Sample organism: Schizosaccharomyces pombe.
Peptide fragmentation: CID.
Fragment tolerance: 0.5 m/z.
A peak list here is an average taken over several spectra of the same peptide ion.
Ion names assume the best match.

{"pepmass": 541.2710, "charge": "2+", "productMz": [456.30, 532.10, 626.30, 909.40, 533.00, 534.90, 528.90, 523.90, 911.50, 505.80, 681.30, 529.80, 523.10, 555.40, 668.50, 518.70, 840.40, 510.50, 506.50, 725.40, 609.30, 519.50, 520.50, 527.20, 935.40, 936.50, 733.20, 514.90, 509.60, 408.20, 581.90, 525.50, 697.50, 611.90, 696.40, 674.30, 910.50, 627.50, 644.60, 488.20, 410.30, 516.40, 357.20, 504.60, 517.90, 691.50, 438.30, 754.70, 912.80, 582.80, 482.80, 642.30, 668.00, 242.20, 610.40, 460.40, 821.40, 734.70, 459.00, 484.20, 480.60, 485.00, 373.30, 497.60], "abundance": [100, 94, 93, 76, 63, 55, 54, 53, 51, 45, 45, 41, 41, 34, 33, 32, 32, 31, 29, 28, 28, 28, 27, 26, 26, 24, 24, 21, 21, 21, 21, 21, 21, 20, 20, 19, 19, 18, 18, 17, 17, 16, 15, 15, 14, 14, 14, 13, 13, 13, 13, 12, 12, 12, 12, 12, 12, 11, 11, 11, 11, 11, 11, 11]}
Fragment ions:
b5	456.30
parent-H2O^2+	532.10
y5	626.30
y8	911.50
y4	555.40
y7	840.40
y6	725.40
y5-NH3	609.30
b9	935.40
y3	408.20
b7	674.30
b4	357.20
b5-H2O	438.30
b3	242.20
y5-NH3 isotope	610.40
b8	821.40
Proposed peptide: GIADVAM[Oxidation]FNK, 99%
Modified residues: oxidation on M7; Chemical formula: C47H76N12O15S; Calculated monoisotopic mass: 1080.5274 Da; Backbone bonds with an ion: 8 of 9; From protein: Vacuolar amino acid transporter 3 (avt3, Q10074); Protein positions: 445-454; Protein's organism: Schizosaccharomyces pombe